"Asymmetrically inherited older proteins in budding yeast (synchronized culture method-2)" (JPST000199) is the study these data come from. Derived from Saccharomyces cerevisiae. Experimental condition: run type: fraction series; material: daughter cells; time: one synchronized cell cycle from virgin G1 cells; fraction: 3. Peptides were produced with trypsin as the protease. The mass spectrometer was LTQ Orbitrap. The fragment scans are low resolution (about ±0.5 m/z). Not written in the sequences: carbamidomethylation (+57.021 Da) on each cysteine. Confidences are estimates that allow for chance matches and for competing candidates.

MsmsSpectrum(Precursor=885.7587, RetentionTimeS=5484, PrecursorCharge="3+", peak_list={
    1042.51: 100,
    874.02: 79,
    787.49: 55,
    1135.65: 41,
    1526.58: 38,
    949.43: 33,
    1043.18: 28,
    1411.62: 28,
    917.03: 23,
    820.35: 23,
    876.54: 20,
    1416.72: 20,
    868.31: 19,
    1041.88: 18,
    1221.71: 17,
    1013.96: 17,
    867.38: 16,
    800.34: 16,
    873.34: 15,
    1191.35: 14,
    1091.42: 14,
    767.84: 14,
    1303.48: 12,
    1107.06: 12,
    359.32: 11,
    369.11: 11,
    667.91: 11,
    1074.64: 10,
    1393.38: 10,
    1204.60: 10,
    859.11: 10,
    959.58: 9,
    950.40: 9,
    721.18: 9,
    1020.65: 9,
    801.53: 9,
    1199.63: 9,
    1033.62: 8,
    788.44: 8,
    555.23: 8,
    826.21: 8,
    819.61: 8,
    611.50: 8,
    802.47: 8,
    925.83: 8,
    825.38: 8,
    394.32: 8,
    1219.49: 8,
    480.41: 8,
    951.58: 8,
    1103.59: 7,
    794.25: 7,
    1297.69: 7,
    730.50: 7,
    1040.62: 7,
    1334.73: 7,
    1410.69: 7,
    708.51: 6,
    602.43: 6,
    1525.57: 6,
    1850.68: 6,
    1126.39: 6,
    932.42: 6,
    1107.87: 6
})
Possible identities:
#1 QEQGEGETFDTVIFDTAPTGHTLR(+6), 0.99
Modifications: a heavy SILAC label on R24
Chemical formula: C108[13C]6H173N31O42
Precursor error: -0.5 ppm
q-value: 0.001
Protein's organism: Saccharomyces cerevisiae
Residues whose order the peaks leave open: Q1-E2, T11-V12, T16-A17, P18-R24
Assignments: 369.11: b3-NH3, 394.32: y7^2, 480.41: y9^2, 555.23: b5-NH3, 611.50: y11^2, 667.91: y12^2, 708.51: y13-H2O^2, 767.84: y14^2, 787.49: y7, 788.44: y7 13C, 800.34: y22^3, 825.38: y15^2, 859.11: b8, 925.83: b17-H2O^2, 949.43: y17^2, 959.58: y9, 1013.96: y18^2, 1033.62: y19-H2O^2 or b19^2, 1042.51: y19^2, 1074.64: y10, 1103.59: b10-H2O, 1107.06: y20^2, 1135.65: y21^2, 1199.63: y22^2, 1204.60: y11-NH3 or b11-H2O, 1221.71: y11, 1303.48: b12-H2O, 1334.73: y12, 1416.72: b13-H2O or y13-NH3, 1850.68: b17-H2O